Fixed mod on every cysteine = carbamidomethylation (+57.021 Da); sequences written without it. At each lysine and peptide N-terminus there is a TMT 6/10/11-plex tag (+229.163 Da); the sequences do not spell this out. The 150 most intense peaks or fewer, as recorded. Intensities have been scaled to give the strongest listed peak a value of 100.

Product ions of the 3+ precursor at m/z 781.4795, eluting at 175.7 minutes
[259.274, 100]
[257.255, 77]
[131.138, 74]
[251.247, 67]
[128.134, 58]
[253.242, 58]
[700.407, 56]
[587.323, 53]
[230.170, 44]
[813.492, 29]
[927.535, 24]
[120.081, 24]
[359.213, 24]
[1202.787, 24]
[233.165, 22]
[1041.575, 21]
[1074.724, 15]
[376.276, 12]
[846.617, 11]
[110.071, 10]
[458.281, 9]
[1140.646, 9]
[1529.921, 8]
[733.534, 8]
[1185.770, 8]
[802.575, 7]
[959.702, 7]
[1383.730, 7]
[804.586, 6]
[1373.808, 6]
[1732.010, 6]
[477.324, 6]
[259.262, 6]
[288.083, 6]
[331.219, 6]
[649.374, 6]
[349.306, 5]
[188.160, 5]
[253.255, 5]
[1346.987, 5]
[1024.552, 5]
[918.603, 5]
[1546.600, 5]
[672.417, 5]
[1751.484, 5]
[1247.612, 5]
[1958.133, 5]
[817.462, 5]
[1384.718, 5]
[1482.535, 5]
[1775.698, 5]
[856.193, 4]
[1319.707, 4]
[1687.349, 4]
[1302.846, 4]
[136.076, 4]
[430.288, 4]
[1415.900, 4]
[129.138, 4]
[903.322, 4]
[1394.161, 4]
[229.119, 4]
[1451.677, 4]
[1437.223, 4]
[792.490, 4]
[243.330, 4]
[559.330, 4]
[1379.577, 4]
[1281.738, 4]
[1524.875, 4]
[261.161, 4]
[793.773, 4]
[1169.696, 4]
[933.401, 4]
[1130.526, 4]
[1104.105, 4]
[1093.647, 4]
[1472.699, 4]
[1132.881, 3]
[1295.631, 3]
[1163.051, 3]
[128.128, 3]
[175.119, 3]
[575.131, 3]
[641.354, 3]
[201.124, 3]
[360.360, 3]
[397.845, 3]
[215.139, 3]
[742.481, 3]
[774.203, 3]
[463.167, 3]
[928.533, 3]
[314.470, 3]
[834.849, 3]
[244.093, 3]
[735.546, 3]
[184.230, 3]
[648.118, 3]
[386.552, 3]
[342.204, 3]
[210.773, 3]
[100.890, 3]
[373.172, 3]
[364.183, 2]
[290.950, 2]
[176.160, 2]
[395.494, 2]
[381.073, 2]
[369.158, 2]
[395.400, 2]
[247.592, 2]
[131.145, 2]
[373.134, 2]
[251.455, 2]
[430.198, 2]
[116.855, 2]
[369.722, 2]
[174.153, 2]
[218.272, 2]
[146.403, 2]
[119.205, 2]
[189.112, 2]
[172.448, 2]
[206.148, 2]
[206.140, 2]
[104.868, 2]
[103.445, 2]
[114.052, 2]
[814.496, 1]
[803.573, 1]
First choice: EVEIINNVQDLLKK [0.99]
Modifications: only the fixed ones; Molecular formula: C97[13C]12H187N22[15N]3O30; Matched intensity: 44%; Protein match: Tektin (MGAL_10B089700, A0A8B6FPY5); Organism: Mytilus galloprovincialis; Neutral mass: 2341.417 Da; Order not shown by the fragments: none
Peak labels: reporter ion (128.128), reporter ion (128.134), reporter ion (129.138), reporter ion (131.138), reporter ion (131.145), whole tag (230.170), a_1 (331.219), int VEI (342.204), b_1 (359.213), y_1 (376.276), a_2 (430.288), b_2 (458.281), a_3 (559.330), b_3 (587.323), a_4 (672.417), b_4 (700.407), y_2 (733.534), b_5 (813.492), b_5 iso1 (814.496), y_3 (846.617), b_6 (927.535), b_6 iso1 (928.533), y_4 (959.702), b_7-NH3 (1024.552), b_7 (1041.575), y_5 (1074.724), b_8 (1140.646), y_6-NH3 (1185.770), y_6 (1202.787), b_10 (1383.730), y_8 (1415.900)

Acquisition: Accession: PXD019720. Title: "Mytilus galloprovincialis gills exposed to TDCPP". Organism of origin: Mytilus galloprovincialis. Recorded for this sample: run type: fraction series; material: gills; mixed conditions: control, solvent control (acetone) and TDCPP 10 µg/L at 7 and 28 days; extract: high pH reversed-phase peptide fraction; fraction: fraction 5. Proteins were subjected to digestion with trypsin. Analysis was carried out on LTQ Orbitrap Elite.